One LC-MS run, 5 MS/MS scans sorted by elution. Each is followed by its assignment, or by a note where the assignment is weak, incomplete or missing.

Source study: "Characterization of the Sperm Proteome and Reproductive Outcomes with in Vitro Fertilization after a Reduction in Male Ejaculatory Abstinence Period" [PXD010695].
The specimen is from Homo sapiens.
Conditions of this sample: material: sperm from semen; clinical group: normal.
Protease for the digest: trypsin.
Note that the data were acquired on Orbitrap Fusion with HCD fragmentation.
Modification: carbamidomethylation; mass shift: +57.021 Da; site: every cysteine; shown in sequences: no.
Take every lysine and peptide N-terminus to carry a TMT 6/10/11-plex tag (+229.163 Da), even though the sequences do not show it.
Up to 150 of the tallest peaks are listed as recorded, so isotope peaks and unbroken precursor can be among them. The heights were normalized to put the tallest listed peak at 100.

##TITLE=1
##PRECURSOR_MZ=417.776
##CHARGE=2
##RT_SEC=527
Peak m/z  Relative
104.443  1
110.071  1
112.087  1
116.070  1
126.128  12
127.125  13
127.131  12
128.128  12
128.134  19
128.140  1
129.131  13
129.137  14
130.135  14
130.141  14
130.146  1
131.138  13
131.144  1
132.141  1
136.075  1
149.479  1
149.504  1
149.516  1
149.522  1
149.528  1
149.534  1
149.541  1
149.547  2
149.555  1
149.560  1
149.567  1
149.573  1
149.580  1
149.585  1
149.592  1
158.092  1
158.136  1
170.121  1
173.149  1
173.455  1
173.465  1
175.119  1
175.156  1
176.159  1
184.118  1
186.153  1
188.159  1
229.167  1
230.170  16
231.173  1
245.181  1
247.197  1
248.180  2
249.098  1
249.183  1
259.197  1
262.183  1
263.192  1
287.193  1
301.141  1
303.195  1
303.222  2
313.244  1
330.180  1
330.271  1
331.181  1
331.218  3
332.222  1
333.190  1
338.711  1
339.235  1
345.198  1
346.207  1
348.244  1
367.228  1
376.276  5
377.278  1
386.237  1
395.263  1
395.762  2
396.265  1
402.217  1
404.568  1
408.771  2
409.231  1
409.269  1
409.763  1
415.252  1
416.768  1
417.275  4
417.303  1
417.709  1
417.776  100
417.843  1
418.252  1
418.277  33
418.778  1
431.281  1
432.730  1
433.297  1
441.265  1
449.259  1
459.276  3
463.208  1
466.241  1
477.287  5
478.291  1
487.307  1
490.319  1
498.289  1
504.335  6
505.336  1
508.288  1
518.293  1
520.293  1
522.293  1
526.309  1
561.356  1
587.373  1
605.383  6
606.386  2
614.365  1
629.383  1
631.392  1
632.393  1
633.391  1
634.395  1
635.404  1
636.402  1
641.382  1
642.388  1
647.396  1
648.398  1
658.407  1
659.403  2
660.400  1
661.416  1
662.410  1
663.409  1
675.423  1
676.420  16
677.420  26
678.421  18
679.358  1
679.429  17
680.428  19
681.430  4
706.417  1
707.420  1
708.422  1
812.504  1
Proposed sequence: unidentified

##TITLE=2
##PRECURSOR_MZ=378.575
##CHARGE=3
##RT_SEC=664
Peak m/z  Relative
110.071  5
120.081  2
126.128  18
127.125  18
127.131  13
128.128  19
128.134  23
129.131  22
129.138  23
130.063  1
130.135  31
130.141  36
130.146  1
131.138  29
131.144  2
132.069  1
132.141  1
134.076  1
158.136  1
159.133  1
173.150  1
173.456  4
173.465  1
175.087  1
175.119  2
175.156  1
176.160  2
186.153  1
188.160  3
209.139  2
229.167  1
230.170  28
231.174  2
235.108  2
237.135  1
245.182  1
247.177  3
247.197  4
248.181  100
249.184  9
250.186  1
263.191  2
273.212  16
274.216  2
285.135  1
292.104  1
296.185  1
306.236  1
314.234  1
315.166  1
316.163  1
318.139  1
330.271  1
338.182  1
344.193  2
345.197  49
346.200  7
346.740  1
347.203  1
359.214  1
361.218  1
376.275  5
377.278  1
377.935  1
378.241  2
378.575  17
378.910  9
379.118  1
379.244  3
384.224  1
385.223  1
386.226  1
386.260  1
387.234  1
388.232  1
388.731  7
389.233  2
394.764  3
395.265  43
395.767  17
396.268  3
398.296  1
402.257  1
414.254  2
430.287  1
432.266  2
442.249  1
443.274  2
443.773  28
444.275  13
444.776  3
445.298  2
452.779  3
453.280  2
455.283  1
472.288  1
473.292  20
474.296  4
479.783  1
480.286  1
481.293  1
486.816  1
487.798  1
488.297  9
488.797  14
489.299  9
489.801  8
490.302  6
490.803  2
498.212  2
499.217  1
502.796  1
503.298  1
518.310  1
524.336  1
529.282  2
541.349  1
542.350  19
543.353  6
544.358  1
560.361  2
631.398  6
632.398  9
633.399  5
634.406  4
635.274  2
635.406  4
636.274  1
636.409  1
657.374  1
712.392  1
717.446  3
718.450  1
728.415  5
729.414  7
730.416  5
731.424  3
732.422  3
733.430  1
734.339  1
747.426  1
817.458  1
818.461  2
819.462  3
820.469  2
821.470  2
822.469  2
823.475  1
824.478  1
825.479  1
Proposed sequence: no reliable match

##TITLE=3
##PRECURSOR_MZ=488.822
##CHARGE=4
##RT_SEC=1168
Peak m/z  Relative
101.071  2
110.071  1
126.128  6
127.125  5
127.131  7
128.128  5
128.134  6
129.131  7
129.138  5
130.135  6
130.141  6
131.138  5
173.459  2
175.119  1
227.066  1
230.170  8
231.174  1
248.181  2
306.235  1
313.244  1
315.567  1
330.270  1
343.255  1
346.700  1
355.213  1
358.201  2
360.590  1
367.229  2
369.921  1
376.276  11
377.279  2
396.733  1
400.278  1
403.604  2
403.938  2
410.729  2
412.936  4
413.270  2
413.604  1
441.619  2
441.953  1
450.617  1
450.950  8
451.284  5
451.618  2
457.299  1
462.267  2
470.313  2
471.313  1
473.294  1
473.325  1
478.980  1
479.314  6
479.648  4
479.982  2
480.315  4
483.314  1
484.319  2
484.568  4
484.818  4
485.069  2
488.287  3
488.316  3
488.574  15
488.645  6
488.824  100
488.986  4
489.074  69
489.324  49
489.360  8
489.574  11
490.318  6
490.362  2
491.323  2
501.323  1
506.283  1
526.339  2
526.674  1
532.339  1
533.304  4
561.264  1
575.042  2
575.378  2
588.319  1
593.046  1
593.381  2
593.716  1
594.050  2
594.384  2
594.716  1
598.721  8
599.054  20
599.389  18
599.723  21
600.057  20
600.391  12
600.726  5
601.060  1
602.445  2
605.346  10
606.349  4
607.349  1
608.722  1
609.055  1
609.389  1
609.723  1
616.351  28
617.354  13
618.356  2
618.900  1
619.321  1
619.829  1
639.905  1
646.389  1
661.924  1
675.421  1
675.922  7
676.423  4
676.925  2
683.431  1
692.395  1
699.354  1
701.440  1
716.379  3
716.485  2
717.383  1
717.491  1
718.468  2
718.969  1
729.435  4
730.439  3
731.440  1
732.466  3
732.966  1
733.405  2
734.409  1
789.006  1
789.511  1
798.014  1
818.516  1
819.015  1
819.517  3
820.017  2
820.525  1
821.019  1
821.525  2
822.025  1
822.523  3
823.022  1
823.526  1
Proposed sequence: KKYENILK
Estimated probability: 80%
Assigned peaks:
126.13	tag reporter
127.13	tag reporter
127.13	tag reporter
128.13	tag reporter
128.13	tag reporter
129.13	tag reporter
129.14	tag reporter
130.14	tag reporter
130.14	tag reporter
131.14	tag reporter
230.17	cleaved tag
231.17	cleaved tag 13C
315.57	b2(3+)
369.92	b3(3+)
376.28	y1
377.28	y1 13C
412.94	b4(3+)
413.27	b4(3+) 13C
413.60	b4(3+) 13C2
450.95	b5(3+)
451.28	b5(3+) 13C
451.62	b5(3+) 13C2
484.32	prec-H2O(4+)
484.57	prec-NH3(4+)
484.82	prec-NH3(4+) 13C
485.07	prec-NH3(4+) 13C2
488.82	prec(4+)
489.07	prec(4+) 13C
489.32	prec(4+) 13C2
489.57	prec(4+) 13C3
526.34	b7(3+)
526.67	b7(3+) 13C
602.45	y3
618.90	b4(2+)
675.92	b5(2+)
676.42	b5(2+) 13C
676.93	b5(2+) 13C2
683.43	y7(2+)
716.49	y4
717.49	y4 13C
732.47	b6(2+)
732.97	b6(2+) 13C
789.01	b7(2+)
789.51	b7(2+) 13C
Another precursor seems to contribute: IGTDIQDNK/3 at m/z 487.95, with b2 400.28, y2 490.32, b3 501.32, y3 605.35, b4 616.35, b5 729.44, y4 733.41

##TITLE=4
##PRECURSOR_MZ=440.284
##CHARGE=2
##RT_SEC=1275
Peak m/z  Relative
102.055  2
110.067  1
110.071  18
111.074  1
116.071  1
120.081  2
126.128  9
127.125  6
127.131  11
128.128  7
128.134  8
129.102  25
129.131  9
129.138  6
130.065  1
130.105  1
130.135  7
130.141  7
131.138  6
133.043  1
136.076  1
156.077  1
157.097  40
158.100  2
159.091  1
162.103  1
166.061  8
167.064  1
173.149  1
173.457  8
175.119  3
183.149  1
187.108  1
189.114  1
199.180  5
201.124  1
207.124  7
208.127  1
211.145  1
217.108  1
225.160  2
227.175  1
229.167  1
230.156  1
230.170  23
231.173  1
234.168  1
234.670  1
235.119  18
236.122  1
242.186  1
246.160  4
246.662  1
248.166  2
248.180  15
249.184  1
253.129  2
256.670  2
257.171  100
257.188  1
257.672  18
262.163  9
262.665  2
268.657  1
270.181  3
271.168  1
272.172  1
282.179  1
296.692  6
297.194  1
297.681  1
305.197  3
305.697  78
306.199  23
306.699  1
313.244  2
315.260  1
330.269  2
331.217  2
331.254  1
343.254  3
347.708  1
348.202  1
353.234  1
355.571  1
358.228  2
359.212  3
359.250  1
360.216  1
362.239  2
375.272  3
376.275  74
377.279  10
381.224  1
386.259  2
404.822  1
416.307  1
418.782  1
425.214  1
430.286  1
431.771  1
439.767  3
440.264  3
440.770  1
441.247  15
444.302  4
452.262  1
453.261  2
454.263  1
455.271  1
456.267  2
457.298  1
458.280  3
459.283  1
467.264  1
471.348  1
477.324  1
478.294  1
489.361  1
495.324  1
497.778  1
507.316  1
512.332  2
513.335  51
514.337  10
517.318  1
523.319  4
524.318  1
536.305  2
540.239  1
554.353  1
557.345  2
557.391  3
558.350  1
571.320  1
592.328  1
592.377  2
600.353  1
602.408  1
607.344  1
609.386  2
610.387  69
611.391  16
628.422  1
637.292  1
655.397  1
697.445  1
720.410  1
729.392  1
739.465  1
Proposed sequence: none found

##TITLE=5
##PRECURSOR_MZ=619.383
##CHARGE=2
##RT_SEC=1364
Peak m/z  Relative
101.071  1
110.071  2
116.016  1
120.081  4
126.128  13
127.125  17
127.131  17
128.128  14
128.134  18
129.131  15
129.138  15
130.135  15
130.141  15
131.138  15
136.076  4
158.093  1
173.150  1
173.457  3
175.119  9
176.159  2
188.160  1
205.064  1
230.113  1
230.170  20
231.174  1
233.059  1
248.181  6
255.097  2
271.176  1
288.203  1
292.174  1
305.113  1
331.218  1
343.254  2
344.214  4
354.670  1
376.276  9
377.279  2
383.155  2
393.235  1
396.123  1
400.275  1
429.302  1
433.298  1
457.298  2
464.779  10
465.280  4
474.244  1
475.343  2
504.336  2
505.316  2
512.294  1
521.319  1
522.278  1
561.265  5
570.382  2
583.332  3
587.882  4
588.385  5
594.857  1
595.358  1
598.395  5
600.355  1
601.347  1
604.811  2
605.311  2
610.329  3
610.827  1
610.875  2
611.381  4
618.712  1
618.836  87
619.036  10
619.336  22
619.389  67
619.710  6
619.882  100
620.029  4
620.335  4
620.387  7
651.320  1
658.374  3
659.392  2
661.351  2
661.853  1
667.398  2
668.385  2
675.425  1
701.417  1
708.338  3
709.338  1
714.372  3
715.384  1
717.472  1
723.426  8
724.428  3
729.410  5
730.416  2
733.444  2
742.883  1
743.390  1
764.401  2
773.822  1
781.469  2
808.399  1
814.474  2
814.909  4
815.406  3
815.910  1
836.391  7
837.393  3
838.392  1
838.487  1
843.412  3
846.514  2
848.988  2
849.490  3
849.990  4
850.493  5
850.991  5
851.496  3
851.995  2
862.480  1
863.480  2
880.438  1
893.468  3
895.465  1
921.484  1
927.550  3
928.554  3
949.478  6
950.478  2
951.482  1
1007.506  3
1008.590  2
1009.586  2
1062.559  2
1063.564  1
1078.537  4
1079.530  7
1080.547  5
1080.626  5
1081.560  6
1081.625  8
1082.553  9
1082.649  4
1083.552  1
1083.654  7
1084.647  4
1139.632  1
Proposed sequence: none found